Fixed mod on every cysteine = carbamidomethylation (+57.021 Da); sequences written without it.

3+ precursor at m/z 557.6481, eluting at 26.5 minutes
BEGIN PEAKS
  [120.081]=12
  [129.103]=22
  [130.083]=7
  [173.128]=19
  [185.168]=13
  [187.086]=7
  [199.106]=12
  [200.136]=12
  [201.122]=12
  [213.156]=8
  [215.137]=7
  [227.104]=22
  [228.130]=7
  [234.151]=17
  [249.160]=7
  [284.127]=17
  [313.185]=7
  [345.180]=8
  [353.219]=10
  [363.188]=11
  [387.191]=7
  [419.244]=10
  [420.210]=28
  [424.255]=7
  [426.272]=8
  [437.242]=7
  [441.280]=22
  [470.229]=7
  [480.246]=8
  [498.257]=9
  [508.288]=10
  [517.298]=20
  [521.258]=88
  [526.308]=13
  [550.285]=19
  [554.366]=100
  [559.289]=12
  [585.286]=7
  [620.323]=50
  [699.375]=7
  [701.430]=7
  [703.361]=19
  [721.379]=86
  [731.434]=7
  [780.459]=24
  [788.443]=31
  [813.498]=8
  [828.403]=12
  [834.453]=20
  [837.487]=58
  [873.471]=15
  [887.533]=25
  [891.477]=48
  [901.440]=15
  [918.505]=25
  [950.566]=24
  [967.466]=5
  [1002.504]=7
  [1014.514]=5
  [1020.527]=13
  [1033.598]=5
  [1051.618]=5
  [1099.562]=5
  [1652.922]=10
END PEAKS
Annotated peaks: 363.19 y3 +ESK, 420.21 y4 +G, 521.26 y5 +T, 620.32 y6 +V, 721.38 y7 +T, 834.45 y8 +L, 891.48 y9 +G, 1020.53 y10 +E, 559.29 y11++ +P, 441.28 b4, 554.37 b5 +L, 780.46 b7 +PE, 837.49 b8 +G, 419.24 b8++, 950.57 b9 +L, 1051.62 b10 +T, 526.31 b10++, 129.10 y1-H2O, 345.18 y3-H2O, 703.36 y7-H2O, 873.47 y9-H2O, 437.24 y9-H2O++, 1002.50 y10-H2O, 1099.56 y11-H2O, 550.29 y11-H2O++, 699.38 y14-NH3++, 120.08 b2-H2O++, 353.22 b3-NH3, 424.26 b4-NH3, 1033.60 b10-H2O, 517.30 b10-H2O++, 173.13 int TV-CO, 199.11 int PE-CO, 201.12 int TV, 215.14 int LT, 227.10 int PE, 313.19 int QLA, 426.27 int QLAL, 498.26 int PEGLT
Matches:
1. KQLALPEGLTVTGESK [near certain, 99%]
Elemental formula: C73H127N19O25
Calculated monoisotopic mass: 1669.9251 Da
Bonds covered: 10 of 15
Source protein: Acyl carrier protein (LOC101500366, A0A1S2XA51)
Position in protein: 71-86
Species: Cicer arietinum
Residues the ladder does not order: K1-A4, E14-K16

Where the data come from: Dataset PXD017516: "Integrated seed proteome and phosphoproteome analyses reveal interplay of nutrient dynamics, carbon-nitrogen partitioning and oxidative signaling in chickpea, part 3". Species: Cicer arietinum. Phosphoproteome study of chickpea seeds across three sequential developmental phases (nutrient synthesis, accumulation and utilization), spanning the photoheterotrophic developing seed to mature and germinating seeds. TiO2-enriched phosphopeptides from each phase were analysed in triplicate. Digested with trypsin. Note that the instrument was TripleTOF 6600.